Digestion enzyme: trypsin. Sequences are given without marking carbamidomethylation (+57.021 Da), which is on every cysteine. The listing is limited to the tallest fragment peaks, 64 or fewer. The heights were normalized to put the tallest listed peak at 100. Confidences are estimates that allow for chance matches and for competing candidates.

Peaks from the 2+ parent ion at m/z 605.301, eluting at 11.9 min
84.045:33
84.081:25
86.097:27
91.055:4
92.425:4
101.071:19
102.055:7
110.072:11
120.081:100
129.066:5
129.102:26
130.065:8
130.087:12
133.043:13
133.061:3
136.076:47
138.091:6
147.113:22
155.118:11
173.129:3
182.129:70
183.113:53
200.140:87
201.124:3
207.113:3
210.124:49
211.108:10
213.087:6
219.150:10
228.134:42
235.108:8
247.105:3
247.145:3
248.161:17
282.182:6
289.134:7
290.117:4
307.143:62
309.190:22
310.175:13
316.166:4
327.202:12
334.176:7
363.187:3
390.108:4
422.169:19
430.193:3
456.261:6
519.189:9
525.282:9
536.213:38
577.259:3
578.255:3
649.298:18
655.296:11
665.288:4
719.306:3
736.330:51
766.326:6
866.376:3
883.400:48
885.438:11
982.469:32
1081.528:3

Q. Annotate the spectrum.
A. 84.045 immonium Q-NH3 | 84.081 immonium K-NH3 | 86.097 immonium L/I | 101.071 a1 | 120.081 immonium F | 129.102 y1-H2O | 130.087 y1-NH3 | 133.043 immonium C(cam) | 147.113 y1 | 173.129 int(SI-CO) | 183.113 int(SI-H2O) | 200.140 a2 | 201.124 int(SI) | 207.113 int(FS-CO) | 210.124 b2-H2O | 211.108 b2-NH3 | 219.150 int(VF-CO) | 228.134 b2 | 235.108 int(FS) | 247.145 int(VF) | 289.134 y2-H2O | 290.117 y2-NH3 | 307.143 y2 | 309.190 b3-H2O | 310.175 b3-NH3 | 316.166 int(VFS-H2O) | 327.202 b3 | 334.176 int(VFS) | 390.108 int(NDC) | 422.169 y3 | 430.193 int(SIND) | 456.261 b4-H2O | 519.189 y4-NH3 | 536.213 y4 | 649.298 y5 | 719.306 y6-NH3 | 736.330 y6 | 866.376 y7-NH3 | 883.400 y7 | 885.438 b8-H2O | 982.469 y8 | 1081.528 y9

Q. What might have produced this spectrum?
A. QVVFSINDCK
Confidence in the match: near certain

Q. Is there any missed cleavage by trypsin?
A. No site was missed.

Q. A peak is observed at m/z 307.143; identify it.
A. The identity of the m/z 307.143 peak is y2: the last 2 residues (CK), charge 1+.

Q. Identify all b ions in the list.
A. b2 and b3.

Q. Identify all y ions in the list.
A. y1, y2, y3, y4, y5, y6, y7, y8 and y9.